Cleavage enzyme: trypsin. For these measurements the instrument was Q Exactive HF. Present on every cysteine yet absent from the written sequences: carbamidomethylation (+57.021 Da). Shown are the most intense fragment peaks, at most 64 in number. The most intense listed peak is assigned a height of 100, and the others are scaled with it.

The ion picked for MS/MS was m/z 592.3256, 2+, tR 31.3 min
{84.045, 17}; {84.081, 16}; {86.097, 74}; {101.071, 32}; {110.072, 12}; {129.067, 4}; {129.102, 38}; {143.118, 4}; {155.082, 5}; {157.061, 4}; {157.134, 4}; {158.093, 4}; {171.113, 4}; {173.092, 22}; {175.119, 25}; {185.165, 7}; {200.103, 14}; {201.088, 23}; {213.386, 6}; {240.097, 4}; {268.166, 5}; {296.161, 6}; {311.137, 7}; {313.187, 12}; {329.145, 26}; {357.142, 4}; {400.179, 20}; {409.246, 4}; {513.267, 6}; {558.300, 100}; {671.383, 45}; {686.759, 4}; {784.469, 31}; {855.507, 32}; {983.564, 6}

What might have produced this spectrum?
* AEQALLPASGAR - 0.99

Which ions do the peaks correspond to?
E-H2O immonium	84.045
L/I immonium	86.097
Q immonium	101.071
internal GA	129.067
y(1)-NH3	158.093
a(2)	173.092
y(1)	175.119
internal QA	200.103
b(2)	201.088
b(3)-H2O	311.137
internal QAL	313.187
b(3)	329.145
b(4)	400.179
b(5)	513.267
y(6)	558.300
y(7)	671.383
y(8)	784.469
y(9)	855.507
y(10)	983.564

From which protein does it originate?
Sugar isomerase (PWF71_00590, A0AAJ5VBH7, Microbacterium maritypicum), residues 29 to 40 (shared; other genes: 2).

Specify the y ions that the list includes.
y1, y6, y7, y8, y9 and y10.

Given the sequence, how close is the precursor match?
The m/z should be 592.3251 in theory, so the error is +0.8 ppm.